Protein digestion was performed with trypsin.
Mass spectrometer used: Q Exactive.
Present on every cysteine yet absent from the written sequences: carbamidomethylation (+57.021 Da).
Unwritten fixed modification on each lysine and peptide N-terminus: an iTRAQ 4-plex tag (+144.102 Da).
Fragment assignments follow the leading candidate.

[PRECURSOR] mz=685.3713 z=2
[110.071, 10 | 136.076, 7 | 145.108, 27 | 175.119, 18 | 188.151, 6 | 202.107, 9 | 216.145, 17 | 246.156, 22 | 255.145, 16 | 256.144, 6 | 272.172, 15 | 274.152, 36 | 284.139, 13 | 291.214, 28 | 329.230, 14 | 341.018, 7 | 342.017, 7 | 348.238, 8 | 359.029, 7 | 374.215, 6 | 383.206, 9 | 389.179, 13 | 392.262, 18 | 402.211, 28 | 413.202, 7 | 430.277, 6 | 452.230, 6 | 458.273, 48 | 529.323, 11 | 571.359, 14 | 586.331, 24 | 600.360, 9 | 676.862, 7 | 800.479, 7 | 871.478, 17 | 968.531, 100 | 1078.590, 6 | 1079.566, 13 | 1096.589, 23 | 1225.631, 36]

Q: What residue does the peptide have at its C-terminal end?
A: It is arginine (R).

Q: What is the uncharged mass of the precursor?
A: It is 1368.728 Da, since (m/z − 1.00728) × 2 gives that value.

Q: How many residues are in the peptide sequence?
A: Length: 10 residues.

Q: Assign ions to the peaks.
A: y8 = 968.531 | b1 = 274.152 | b2 = 402.211 | tag ion = 145.108 | y5 = 586.331 | y9 = 1096.589 | a1 = 246.156 | y1 = 175.119 | y7 = 871.478 | y2-NH3 = 255.145 | y2 = 272.172 | int PW = 284.139 | y9-NH3 = 1079.566 | y3-NH3 = 383.206 | precursor-NH3^2 = 676.862 | int PW-CO = 256.144 | a2 = 374.215

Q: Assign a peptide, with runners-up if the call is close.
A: EQPWVSVQPR
ID confidence: high

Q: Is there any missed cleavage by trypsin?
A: It has none.